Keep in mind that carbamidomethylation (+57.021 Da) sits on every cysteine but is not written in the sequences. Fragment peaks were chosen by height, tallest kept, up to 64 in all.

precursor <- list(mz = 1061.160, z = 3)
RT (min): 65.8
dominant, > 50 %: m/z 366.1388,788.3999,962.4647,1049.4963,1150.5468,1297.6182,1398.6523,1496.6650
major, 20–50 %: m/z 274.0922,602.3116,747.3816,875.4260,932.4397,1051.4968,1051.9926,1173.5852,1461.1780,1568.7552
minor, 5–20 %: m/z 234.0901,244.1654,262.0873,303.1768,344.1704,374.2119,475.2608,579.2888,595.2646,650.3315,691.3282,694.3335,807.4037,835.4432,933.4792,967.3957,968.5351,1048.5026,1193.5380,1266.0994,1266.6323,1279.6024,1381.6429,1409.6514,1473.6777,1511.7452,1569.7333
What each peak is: y11 = 1150.5468; y13 = 1398.6523; y10 = 1049.4963; y12 = 1297.6182; y9 = 962.4647; y7 = 788.3999; y15 = 1568.7552; y8 = 875.4260; y14-18^2 = 747.3816; b12 = 1193.5380; y4 = 475.2608; a2 = 234.0901; y13-17 = 1381.6429; y14 = 1511.7452; y2 = 303.1768; y12-18 = 1279.6024; b2 = 262.0873; y13-17^2 = 691.3282; y3 = 374.2119
Matches:
#1 CTPGSGKDYAGVFSDAGLTFTSSSGQQTAQR 0.90
Modifications: only the fixed ones
Molecular formula: C133H205N39O50S
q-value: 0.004
Protein: Complement C3 (C3, P01024)
Peptide ends: one end was not made by the enzyme

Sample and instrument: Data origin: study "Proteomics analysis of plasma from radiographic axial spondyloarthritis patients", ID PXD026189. Source species: Homo sapiens. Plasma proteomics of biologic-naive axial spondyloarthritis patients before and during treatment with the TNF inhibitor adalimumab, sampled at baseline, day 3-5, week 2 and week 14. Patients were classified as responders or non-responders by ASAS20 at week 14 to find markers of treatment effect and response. Digestion of the proteins employed trypsin. Data acquired on Q Exactive HF.